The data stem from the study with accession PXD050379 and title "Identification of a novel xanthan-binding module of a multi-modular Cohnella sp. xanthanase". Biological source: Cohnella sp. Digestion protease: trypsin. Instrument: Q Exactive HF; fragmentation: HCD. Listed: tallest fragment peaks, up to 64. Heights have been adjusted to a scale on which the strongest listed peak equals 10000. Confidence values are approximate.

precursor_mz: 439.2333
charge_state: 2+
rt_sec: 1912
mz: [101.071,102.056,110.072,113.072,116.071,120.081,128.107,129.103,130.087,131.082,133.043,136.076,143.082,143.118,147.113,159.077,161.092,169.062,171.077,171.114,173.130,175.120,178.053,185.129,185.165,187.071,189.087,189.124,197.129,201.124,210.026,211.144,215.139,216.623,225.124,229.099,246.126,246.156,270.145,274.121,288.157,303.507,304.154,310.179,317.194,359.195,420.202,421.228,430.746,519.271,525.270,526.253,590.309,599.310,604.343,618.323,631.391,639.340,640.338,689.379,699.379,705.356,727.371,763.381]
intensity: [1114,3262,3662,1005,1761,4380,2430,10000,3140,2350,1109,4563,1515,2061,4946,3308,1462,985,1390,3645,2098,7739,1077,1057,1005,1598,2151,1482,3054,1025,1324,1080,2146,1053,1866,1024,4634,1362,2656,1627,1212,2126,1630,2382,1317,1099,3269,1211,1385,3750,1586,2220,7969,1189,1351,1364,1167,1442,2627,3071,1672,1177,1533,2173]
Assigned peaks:
a2: 161.092
b2-H2O: 171.077
y1: 175.120
b2: 189.087
b3-H2O: 270.145
b3: 288.157
b4: 359.195
y4: 420.202
y5: 519.271
y6: 590.309
y7: 689.379
Best match: STVAVMGGR 98%
Intensity explained: 24%
Bonds covered: 5 of 8
From protein: YdeI/OmpD-associated family protein (KB449_28750, A0ABT6TR03)
Location: 46-54
Observed mass: 876.452 Da